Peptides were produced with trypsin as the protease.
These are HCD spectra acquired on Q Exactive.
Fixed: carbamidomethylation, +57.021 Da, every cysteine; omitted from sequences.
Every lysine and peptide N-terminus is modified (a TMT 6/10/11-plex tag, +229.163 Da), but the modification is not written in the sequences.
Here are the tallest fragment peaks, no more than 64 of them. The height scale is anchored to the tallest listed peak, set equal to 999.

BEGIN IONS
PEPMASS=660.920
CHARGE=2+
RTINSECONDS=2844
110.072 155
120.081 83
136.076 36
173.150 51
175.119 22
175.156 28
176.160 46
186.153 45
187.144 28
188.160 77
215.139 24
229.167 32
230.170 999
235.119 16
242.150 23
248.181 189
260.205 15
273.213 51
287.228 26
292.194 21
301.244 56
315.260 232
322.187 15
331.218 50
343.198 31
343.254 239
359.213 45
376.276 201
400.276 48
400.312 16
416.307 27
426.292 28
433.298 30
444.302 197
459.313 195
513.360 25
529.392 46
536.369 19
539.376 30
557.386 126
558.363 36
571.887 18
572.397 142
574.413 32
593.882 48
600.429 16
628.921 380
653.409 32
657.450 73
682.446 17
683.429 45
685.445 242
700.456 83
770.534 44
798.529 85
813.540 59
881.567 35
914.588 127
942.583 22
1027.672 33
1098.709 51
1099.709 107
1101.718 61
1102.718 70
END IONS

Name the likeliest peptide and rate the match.
ITLQLM[+15.9949]K
Probability correct: 0.99

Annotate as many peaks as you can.
ion	m/z
cleaved tag	230.170
a1+	315.260
int(TLQ)	343.198
b1+	343.254
y1+	376.276
a2+	416.307
b2-H2O+	426.292
b2+	444.302
y2-CH4SO+	459.313
a3+	529.392
b3-H2O+	539.376
b3+	557.386
y3-CH4SO+	572.397
precursor-CH4SO++	628.921
a4+	657.450
b4+	685.445
y4-CH4SO+	700.456
a5+	770.534
b5+	798.529
y5-CH4SO+	813.540
b6-CH4SO+	881.567
y6-CH4SO+	914.588

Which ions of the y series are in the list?
y1.